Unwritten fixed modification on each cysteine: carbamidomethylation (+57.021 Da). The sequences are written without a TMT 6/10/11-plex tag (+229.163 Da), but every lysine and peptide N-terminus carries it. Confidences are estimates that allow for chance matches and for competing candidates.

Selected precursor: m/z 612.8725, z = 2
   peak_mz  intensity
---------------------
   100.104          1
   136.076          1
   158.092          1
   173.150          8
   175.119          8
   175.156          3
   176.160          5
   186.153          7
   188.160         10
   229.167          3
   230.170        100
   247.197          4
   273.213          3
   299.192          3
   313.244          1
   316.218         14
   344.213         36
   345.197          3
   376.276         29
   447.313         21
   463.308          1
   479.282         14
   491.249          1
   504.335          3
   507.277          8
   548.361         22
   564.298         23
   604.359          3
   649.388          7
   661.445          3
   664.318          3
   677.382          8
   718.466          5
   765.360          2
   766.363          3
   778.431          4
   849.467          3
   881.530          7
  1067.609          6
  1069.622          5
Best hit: NYGITAK, 0.99
Chemical formula: C50[13C]8H95N11[15N]2O15 | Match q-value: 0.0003 | Stretches of unproven order: none
Ions assigned: {"cleaved tag": 230.170, "b_1": 344.213, "y_1": 376.276, "b_3": 564.298, "y_3": 548.361, "y_2": 447.313, "a_2": 479.282, "a_1": 316.218, "b_2": 507.277, "b_4": 677.382, "a_4": 649.388, "y_6": 881.530, "y_5": 718.466, "b_5": 778.431, "y_4": 661.445, "b_6": 849.467, "precursor-NH3^2+": 604.359, "immonium Y": 136.076}

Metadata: The biological source of the sample is Emiliania huxleyi. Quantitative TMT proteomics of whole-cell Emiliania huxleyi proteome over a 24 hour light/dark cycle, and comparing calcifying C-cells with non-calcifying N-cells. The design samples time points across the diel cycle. The protease used was trypsin. Peptides were fragmented with HCD and the spectra were recorded on Q Exactive HF.